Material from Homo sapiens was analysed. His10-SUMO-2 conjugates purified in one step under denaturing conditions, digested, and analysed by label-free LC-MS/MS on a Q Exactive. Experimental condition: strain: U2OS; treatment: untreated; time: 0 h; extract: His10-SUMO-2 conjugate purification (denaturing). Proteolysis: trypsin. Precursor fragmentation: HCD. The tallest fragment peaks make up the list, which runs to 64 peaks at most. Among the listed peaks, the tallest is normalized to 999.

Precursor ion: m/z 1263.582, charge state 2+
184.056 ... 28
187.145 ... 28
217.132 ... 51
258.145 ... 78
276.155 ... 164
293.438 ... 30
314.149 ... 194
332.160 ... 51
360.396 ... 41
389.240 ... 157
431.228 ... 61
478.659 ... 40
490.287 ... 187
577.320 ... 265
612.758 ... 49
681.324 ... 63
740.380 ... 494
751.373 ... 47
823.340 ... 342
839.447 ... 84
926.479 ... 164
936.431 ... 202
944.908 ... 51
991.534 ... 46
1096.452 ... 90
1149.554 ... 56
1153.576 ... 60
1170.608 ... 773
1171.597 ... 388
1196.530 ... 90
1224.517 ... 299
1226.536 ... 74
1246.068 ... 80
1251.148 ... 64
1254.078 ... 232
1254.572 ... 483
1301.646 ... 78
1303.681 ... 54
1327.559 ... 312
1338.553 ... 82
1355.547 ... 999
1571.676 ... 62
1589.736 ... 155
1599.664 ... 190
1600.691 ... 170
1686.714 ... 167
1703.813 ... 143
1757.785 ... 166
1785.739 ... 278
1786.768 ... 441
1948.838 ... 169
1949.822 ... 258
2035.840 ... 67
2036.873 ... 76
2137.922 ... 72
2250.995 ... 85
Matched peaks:
276.155 → y2 +EK
389.240 → y3 +L
490.287 → y4 +T
577.320 → y5 +S
740.380 → y6 +Y
839.447 → y7 +V
926.479 → y8 +S
1170.608 → y10 +PF
1301.646 → y11 +M
1589.736 → y13 +C[Carbamidomethyl]Q
823.340 → b6
936.431 → b7 +I
1096.452 → b8 +C[Carbamidomethyl]
1224.517 → b9 +Q
1355.547 → b10 +M
1599.664 → b12 +PF
1686.714 → b13 +S
1948.838 → b15 +VY
2035.840 → b16 +S
258.145 → y2-H2O
1153.576 → y10-NH3
1327.559 → a10
1571.676 → a12
1254.078 → parent-H2O²⁺
1254.572 → parent-NH3²⁺
314.149 → internal PFS-H2O
332.160 → internal PFS
431.228 → internal PFSV
681.324 → internal PFSVYS
Best hit: EVYRC[Carbamidomethyl]DIC[Carbamidomethyl]QMPFSVYSTLEK with an M+1 precursor
Match probability: 90%
PTMs: carbamidomethylation on C5 and carbamidomethylation on C8
Chemical formula: C110H169N27O35S3
Calculated monoisotopic mass: 2524.1437 Da
Explained intensity: 69%
Taxon: Homo sapiens
Order not fixed by the main ion series: E1-D6, P11-F12, E19-K20